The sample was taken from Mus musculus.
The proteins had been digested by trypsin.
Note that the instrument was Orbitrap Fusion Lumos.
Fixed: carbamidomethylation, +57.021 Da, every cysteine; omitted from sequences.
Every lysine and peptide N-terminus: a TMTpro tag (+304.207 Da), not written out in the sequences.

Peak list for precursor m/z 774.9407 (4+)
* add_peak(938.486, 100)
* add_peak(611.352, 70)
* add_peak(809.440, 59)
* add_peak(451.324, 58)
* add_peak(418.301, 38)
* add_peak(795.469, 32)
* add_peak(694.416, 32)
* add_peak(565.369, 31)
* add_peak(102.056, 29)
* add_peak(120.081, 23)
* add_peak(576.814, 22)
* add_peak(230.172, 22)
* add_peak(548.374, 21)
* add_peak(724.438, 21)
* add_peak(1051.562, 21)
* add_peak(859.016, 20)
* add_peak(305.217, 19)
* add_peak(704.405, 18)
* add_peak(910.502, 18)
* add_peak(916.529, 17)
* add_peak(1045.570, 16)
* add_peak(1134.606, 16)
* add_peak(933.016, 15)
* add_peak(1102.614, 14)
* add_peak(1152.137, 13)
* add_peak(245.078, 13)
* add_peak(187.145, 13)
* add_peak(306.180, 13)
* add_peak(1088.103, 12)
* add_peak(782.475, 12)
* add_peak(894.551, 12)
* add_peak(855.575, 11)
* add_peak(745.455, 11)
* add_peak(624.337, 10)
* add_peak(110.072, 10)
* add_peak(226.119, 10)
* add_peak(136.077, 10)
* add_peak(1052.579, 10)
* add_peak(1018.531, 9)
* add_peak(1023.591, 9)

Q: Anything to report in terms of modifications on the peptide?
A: No modifications to list.

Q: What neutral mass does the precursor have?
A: It comes to 3095.734 Da, via (m/z − 1.00728) × 4.

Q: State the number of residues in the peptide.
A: Number of residues: 21.

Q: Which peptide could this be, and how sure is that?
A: LFEDELTLDNLTRPQLVALCK
Probability: 99%
Also possible: none found

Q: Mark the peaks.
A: 102.056 Imm-E; 120.081 Imm-F; 226.119 int(PQ); 245.078 int(ED); 305.217 tag ion; 306.180 y2 2+; 418.301 b1; 451.324 y1; 565.369 b2; 611.352 y2; 694.416 b3; 724.438 y3; 745.455 y10 2+; 795.469 y4; 809.440 b4; 859.016 y12 2+; 894.551 y5; 916.529 y13 2+; 933.016 b13 2+; 938.486 b5; 1023.591 y15 2+; 1045.570 b15 2+; 1051.562 b6; 1134.606 b7-H2O

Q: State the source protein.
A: Mitochondrial proton/calcium exchanger protein (Letm1, Q9Z2I0), residues 310 to 330.

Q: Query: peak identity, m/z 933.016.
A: The ion b13 2+ accounts for m/z 933.016: the first 13 residues (LFEDELTLDNLTR), charge 2+.

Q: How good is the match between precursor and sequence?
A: The calculated m/z equals 774.9369; accordingly, the error equals +4.9 ppm.

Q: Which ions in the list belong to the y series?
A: y1, y2, y3, y4, y5, y10, y12, y13 and y15.